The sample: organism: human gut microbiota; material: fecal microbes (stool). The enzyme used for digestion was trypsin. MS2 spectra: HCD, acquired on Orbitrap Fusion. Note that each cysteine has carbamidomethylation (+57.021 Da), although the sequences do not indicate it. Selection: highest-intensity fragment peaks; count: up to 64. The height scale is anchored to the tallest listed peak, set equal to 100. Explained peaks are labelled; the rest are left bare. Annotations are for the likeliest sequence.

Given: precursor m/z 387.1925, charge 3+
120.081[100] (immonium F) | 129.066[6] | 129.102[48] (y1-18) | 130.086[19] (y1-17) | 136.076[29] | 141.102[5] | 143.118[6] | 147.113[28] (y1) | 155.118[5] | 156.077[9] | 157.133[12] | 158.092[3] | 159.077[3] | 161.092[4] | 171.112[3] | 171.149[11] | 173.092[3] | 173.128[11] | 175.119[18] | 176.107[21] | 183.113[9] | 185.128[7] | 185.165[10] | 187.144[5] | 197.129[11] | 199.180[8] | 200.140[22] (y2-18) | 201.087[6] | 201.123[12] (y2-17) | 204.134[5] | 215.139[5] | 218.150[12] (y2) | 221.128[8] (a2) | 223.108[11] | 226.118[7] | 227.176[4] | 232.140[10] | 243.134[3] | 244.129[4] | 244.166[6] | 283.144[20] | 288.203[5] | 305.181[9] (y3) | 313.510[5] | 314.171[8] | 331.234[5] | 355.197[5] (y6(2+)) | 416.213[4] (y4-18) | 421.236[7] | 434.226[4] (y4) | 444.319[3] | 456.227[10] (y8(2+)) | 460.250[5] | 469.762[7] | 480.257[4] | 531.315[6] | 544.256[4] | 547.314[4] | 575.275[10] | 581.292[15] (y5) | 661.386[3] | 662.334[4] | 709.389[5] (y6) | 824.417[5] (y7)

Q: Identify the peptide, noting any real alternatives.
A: FTSDKFESAK
Estimated confidence: near certain
Next best: none

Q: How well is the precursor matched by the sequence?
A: The calculated m/z comes out at 387.1925, for an error of 0.0 ppm.

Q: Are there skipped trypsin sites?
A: 1 missed: after K5.

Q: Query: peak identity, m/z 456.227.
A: At m/z 456.227: y8(2+), corresponding to the last 8 residues (SDKFESAK), charge 2+.